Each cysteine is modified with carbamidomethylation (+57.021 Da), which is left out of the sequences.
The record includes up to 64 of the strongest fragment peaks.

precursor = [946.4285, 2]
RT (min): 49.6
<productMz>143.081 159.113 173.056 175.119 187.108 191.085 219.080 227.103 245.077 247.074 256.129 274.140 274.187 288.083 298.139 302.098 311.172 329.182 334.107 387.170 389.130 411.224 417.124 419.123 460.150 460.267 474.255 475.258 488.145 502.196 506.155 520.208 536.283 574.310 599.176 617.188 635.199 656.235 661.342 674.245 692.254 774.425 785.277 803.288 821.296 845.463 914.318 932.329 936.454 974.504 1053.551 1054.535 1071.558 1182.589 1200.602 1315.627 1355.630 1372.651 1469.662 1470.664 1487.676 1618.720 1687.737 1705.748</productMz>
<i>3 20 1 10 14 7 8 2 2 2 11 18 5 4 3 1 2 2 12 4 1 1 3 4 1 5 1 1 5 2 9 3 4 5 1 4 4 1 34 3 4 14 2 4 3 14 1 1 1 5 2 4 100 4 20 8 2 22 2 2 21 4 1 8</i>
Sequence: SVSMDGDEPEAISNWVR
Match probability: 0.99
Formula: C79H122N22O30S | Mass error: +0.3 ppm | Share of listed intensity explained: 91% | Backbone bonds with an ion: 15 of 16 | From protein: Slr2004 protein (slr2004, P73837) | Measured neutral mass: 1890.842 Da | Residues the ladder does not order: S1-V2
Fragment matches: 175.119 y1, 274.187 y2, 460.267 y3, 574.310 y4, 661.342 y5, 774.425 y6, 845.463 y7, 974.504 y8, 1071.558 y9, 536.283 y9++, 1200.602 y10, 1315.627 y11, 1372.651 y12, 1487.676 y13, 1618.720 y14, 1705.748 y15, 187.108 b2, 274.140 b3, 520.208 b5, 692.254 b7, 821.296 b8, 1053.551 y9-H2O, 1054.535 y9-NH3, 1182.589 y10-H2O, 1355.630 y12-NH3, 1469.662 y13-H2O, 1687.737 y15-H2O, 256.129 b3-H2O, 387.170 b4-H2O, 502.196 b5-H2O, 674.245 b7-H2O, 803.288 b8-H2O, 159.113 a2, 173.056 int. DG, 191.085 int. SM-CO, 219.080 int. SM, 227.103 int. EP, 245.077 int. DE, 247.074 int. MD, 288.083 int. DGD, 298.139 int. PEA, 302.098 int. GDE, 334.107 int. SMD, 411.224 int. PEAI, 417.124 int. DGDE, 419.123 int. MDGD, 1470.664 y13-H2O 13C

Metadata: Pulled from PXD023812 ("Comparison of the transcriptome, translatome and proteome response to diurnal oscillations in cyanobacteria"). Biological source: Synechocystis sp. PCC 6803 substr. GT-I. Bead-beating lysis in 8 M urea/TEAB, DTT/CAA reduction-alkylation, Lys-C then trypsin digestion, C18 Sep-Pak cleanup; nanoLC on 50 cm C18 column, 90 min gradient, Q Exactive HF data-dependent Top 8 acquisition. Recorded for this sample: strain: PCC 6803 substrain GT-I; material: cells; medium: BG-11; setting: turbidostat photobioreactor, artificial day-night light regime, 7% CO2. Protease for the digest: trypsin. Data were collected with HCD fragmentation on Q Exactive HF.